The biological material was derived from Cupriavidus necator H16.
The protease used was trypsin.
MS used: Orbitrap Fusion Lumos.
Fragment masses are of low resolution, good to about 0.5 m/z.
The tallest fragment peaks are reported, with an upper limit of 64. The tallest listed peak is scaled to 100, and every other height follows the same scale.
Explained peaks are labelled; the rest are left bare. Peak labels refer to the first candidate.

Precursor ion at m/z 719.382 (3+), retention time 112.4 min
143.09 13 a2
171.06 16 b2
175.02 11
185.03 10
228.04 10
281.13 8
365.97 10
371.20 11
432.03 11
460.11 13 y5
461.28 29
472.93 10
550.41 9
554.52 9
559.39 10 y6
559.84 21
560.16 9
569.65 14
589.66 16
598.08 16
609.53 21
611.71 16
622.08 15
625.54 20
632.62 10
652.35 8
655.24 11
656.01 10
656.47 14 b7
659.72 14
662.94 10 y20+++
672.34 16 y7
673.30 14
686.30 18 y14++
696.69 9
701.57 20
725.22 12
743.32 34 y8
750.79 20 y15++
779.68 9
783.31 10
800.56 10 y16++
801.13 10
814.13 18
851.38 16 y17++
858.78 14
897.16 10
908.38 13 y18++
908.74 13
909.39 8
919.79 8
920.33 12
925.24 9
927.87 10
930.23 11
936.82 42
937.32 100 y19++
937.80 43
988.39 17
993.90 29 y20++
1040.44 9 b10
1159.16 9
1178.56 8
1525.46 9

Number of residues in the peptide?
Number of residues: 22.

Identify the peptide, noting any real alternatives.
{"GLIGDTVERVDNGSALVGQAGK": "99%"}

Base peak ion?
Peak at m/z 937.32, assigned y19++: the last 19 residues (GDTVERVDNGSALVGQAGK), charge 2+.

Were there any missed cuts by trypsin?
1, namely after R9.

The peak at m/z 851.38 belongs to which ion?
The peak at m/z 851.38 is the ion y17++, which here means the last 17 residues (TVERVDNGSALVGQAGK), charge 2+.